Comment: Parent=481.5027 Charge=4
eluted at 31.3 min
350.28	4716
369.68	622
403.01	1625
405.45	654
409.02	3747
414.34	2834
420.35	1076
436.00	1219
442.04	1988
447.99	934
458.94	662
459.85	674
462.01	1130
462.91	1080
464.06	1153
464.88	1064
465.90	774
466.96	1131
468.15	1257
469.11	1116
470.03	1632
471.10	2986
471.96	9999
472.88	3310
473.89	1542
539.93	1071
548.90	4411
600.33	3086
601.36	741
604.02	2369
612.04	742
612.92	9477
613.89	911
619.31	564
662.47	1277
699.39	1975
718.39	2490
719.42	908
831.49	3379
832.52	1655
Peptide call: KQETLVQEQTSQGYKR, probability 0.90
Calculated monoisotopic mass: 1921.9858 Da | Intensity explained: 43% | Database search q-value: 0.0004 | Precursor neutral mass: 1921.982 Da | Residues whose order the peaks leave open: K1-L5, E8-Q9, S11-R16
Annotation:
mz,ion
350.28,b6^2+
369.68,y6^2+
409.02,y10^3+
414.34,b7^2+
420.35,y7^2+
442.04,y11^3+
548.90,y9^2+
600.33,b5
601.36,b5 isotope
612.92,y10^2+
662.47,y11^2+
699.39,b6

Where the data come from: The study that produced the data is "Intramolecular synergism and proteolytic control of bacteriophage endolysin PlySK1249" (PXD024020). Organisms in this study: Streptococcus agalactiae FSL S3-026 and Streptococcus dysgalactiae subsp. equisimilis SK1249. Peptidoglycan digests were filtered (5 kDa) and C18-desalted; gel bands and FASP-digested fractions were trypsin-digested. Nano-LC C18 reversed phase, data-dependent HCD on Q Exactive Plus or Orbitrap Fusion. The protein sample was treated with trypsin for digestion. Fragment tolerance: 0.5 m/z.